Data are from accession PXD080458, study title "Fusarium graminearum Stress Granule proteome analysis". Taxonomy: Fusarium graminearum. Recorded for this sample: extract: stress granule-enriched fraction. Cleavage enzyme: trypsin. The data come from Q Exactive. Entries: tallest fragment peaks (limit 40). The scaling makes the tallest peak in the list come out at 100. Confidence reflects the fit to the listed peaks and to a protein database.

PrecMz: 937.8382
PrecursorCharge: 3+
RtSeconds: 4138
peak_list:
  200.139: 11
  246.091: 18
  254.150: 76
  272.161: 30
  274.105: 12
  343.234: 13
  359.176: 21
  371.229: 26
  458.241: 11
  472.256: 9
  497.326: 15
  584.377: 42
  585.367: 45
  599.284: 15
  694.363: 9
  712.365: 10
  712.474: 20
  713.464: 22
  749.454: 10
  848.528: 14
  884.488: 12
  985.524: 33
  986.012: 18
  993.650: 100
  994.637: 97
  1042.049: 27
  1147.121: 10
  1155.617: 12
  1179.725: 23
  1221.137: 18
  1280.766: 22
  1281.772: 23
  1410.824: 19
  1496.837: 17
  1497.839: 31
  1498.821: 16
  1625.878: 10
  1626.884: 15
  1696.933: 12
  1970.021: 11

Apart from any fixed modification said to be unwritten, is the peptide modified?
Yes. Modification(s): deamidation on Q13.

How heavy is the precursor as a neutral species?
Subtract 1.00728 from the m/z and multiply the result by 3: 2810.493 Da.

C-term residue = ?
Lysine, symbol K.

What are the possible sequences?
GTIVMNLLSDAAQ[Deamidated]SETWPAIKPQLVK (high, 95%)

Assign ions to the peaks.
246.091 MN internal; 254.150 b_3-H2O; 272.161 b_3; 274.105 SDA internal; 343.234 a_4; 359.176 MNL internal; 371.229 b_4; 458.241 IVMN internal; 472.256 MNLL internal; 497.326 y_9^2; 584.377 y_5; 599.284 b_6-NH3; 712.365 b_7-NH3; 712.474 y_6; 884.488 y_16^2; 985.524 y_18^2; 993.650 y_9; 1042.049 y_19^2; 1147.121 y_21-NH3^2; 1155.617 y_21^2; 1179.725 y_10; 1221.137 y_22^2; 1280.766 y_11; 1281.772 y_11 M+1; 1496.837 y_13; 1497.839 y_13 M+1; 1625.878 y_14; 1626.884 y_14 M+1; 1696.933 y_15; 1970.021 y_18

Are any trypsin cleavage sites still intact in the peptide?
No, none.

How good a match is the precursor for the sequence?
Referenced to the computed m/z of 937.8369, the error is +1.4 ppm.

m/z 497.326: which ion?
m/z 497.326 is due to y_9^2, that is, the last 9 residues (PAIKPQLVK), charge 2+.

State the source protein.
Ketol-acid reductoisomerase, mitochondrial (FUG_LOCUS35183, A0A4E9E472, Gibberella zeae), residues 161 to 186.